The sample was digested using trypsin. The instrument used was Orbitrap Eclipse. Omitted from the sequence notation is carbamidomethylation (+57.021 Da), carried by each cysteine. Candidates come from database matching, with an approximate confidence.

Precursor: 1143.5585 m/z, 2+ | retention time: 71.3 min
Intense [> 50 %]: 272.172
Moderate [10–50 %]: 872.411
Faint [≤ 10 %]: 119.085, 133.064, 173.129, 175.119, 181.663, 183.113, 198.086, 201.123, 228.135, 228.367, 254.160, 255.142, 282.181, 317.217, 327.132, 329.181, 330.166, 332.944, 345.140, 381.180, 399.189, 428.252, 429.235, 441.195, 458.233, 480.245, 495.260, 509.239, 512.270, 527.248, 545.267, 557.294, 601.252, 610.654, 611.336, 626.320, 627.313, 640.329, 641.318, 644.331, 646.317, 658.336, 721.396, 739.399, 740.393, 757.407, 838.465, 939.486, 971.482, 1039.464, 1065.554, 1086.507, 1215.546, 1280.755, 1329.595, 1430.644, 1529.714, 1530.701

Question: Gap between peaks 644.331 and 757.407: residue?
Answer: The distance between the peaks is 113.076, which fits the residue mass of leucine or isoleucine (L/I), 113.084.

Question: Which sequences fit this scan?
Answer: VTVQSELVTNEDVPETSADPR (very high, 99%)

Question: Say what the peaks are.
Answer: 173.129: a2, 175.119: y1, 183.113: b2-H2O, 201.123: b2, 228.135: internal VQ, 254.160: y2-H2O, 255.142: y2-NH3, 272.172: y2, 282.181: b3-H2O, 327.132: internal QSE-H2O, 329.181: internal TVQ, 330.166: internal SEL, 345.140: internal QSE, 428.252: b4, 429.235: internal SELV, 441.195: internal EDVP, 458.233: y4, 545.267: y5, 626.320: b6-H2O, 644.331: b6, 646.317: y6, 739.399: b7-H2O, 740.393: b7-NH3, 757.407: b7, 838.465: b8-H2O, 872.411: y8, 971.482: y9, 1086.507: y10, 1215.546: y11, 1329.595: y12, 1430.644: y13, 1529.714: y14

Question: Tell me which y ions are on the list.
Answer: y1, y2, y4, y5, y6, y8, y9, y10, y11, y12, y13 and y14.

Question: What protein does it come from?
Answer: Uncharacterized glycosyl hydrolase Rv3401 (Rv3401, P9WN13), residues 166 to 186.

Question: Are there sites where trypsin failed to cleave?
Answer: Missed sites: 0.